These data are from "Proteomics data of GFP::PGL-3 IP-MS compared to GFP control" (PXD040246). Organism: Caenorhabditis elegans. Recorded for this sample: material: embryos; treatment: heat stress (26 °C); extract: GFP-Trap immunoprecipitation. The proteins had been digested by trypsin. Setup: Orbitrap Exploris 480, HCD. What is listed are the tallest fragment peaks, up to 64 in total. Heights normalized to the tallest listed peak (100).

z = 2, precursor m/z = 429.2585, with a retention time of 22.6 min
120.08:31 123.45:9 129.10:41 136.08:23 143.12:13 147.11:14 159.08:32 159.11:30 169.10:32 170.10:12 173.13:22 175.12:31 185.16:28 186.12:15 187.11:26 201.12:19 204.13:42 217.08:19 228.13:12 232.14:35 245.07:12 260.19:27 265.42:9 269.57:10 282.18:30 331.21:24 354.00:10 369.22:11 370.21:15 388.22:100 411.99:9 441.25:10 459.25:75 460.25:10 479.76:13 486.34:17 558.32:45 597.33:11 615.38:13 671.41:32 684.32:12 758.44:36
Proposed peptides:
* VSLVAPSGK | 0.99
Formula: C38H68N10O12
Calculated monoisotopic mass: 856.5018 Da
Backbone bonds with an ion: 7 of 8
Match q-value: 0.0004
Protein's organism: Caenorhabditis elegans
Order not fixed by the main ion series: P6-S7
Peaks accounted for:
120.08 31 unknown
123.45 9 unknown
129.10 41 y1-H2O
136.08 23 unknown
143.12 13 unknown
147.11 14 y1
159.08 32 unknown
159.11 30 a2
169.10 32 b2-H2O
170.10 12 unknown
173.13 22 internal SL-CO
175.12 31 unknown
185.16 28 unknown
186.12 15 y2-H2O
187.11 26 b2
201.12 19 internal SL
204.13 42 y2
217.08 19 unknown
228.13 12 unknown
232.14 35 unknown
245.07 12 unknown
260.19 27 unknown
265.42 9 unknown
269.57 10 unknown
282.18 30 b3-H2O
331.21 24 unknown
354.00 10 unknown
369.22 11 unknown
370.21 15 y4-H2O
388.22 100 y4
411.99 9 unknown
441.25 10 y5-H2O
459.25 75 y5
460.25 10 unknown
479.76 13 unknown
486.34 17 unknown
558.32 45 y6
597.33 11 unknown
615.38 13 unknown
671.41 32 y7
684.32 12 unknown
758.44 36 y8